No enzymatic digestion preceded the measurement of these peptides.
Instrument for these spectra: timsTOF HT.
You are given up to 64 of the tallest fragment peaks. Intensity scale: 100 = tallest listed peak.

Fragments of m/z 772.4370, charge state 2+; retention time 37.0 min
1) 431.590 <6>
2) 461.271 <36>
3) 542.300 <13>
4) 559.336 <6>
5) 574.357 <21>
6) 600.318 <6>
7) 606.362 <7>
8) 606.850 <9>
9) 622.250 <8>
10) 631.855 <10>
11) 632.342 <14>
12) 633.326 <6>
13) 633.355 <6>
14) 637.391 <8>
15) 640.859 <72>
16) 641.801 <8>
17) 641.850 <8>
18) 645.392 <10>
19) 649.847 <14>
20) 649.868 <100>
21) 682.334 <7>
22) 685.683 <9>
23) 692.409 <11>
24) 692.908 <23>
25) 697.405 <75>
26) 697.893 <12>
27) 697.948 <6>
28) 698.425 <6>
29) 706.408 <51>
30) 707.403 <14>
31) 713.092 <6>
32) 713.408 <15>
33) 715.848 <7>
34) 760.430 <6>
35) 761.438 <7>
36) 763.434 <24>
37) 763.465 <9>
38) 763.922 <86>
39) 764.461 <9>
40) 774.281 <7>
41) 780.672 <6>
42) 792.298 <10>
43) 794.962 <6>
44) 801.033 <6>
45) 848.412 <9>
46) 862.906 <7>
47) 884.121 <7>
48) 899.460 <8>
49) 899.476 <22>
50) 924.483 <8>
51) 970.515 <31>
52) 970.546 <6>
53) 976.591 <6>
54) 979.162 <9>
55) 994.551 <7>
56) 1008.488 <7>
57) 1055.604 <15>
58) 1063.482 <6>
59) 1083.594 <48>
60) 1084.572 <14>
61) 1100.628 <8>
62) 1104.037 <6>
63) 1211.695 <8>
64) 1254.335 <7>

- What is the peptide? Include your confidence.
  VRMNVLADALKSIN
Conf.: 99%

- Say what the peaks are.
  649.87 -> b(12)^2 | 763.92 -> prec-NH3^2 | 697.41 -> b(13)-H2O^2 | 640.86 -> b(12)-H2O^2 | 706.41 -> b(13)^2 | 1083.59 -> b(10) | 461.27 -> y(4) | 970.52 -> b(9) | 763.43 -> prec-H2O^2 | 899.48 -> b(8) | 574.36 -> y(5) | 713.41 -> b(6) | 1055.60 -> a(10) | 542.30 -> b(10)^2 | 697.89 -> b(13)-NH3^2 | 645.39 -> y(6) | 1211.70 -> b(11) | 600.32 -> b(5) | 760.43 -> y(7)

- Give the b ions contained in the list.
  b5, b6, b8, b9, b10, b11, b12 and b13.

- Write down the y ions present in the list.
  y4, y5, y6 and y7.

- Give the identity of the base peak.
  The ion b(12)^2 gives the peak at m/z 649.868; it corresponds to the first 12 residues (VRMNVLADALKS), charge 2+.

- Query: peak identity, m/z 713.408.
  The signal at m/z 713.408 corresponds to b(6), namely the first 6 residues (VRMNVL), charge 1+.